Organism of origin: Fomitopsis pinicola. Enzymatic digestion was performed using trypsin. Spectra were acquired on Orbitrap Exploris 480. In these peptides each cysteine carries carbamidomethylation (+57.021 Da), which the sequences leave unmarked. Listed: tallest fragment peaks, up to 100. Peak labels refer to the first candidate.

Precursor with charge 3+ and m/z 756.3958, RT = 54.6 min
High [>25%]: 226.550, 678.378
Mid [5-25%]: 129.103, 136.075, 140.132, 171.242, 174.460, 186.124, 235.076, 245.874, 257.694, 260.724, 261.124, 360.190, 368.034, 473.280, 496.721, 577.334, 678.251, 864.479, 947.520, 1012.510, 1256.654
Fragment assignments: 678.378: y6; 864.479: y8; 947.520: y9-CH4SO; 360.190: internal-PYV; 186.124: b2; 577.334: y5; 1256.654: b13; 136.075: immonium Y
ID: GKPYVLLGGGQDAM(ox)SVTTTSLR
Certainty: 60%